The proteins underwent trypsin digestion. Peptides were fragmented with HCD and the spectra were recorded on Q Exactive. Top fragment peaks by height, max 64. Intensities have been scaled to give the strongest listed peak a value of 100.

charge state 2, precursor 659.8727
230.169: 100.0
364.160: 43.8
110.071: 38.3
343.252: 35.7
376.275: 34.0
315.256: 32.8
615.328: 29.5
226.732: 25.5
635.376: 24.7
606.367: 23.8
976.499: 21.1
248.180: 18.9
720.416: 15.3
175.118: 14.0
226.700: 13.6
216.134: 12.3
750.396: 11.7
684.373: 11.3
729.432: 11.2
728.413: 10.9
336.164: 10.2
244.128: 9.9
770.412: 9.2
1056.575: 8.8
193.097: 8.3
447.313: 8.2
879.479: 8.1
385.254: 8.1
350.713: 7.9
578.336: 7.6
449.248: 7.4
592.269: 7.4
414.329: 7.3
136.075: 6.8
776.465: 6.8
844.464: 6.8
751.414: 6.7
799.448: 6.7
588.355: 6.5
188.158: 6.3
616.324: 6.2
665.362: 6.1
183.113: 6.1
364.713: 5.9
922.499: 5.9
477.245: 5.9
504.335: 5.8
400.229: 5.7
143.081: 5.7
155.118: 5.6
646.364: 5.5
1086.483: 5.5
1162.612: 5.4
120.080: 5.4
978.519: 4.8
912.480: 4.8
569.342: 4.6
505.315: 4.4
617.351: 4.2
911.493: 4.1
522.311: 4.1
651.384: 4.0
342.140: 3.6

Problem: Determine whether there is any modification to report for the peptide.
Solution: Yes, modified as follows: a TMT 6/10/11-plex tag on the N-terminus, deamidation on N4 and a TMT 6/10/11-plex tag on K7.

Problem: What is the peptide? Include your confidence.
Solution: [TMT6plex]-IPEN[Deamidated]MQK[TMT6plex], firm, 99%

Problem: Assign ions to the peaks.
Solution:
- 230.169: whole tag
- 315.256: a1
- 343.252: b1
- 376.275: y1
- 504.335: y2
- 569.342: b3
- 635.376: y3
- 684.373: b4
- 750.396: y4
- 976.499: y6

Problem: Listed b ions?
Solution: b1, b3 and b4.